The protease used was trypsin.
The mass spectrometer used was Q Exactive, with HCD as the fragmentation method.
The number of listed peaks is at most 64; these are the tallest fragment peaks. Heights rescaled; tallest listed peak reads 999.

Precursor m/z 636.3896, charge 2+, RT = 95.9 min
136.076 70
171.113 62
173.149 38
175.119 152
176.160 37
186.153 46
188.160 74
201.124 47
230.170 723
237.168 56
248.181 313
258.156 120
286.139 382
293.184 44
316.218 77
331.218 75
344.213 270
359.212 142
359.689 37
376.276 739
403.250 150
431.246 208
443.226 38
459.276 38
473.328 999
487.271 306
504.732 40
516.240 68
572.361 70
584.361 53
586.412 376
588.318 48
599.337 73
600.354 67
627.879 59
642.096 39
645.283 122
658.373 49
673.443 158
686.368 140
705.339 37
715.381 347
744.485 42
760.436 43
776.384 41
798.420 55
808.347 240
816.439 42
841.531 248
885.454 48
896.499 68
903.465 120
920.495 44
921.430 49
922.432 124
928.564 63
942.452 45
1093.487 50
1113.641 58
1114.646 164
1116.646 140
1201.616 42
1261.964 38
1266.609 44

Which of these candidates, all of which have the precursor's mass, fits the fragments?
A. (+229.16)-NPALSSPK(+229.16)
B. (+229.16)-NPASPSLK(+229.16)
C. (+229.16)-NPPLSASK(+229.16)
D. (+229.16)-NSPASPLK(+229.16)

Candidate D, (+229.16)-NSPASPLK(+229.16).

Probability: 99%
Peak labels: 230.170 -> tag ion; 316.218 -> a1; 344.213 -> b1; 376.276 -> y1; 403.250 -> a2; 431.246 -> b2; 586.412 -> y3; 599.337 -> b4; 627.879 -> prec-NH3²⁺; 658.373 -> a5; 673.443 -> y4; 686.368 -> b5; 744.485 -> y5; 841.531 -> y6; 896.499 -> b7; 928.564 -> y7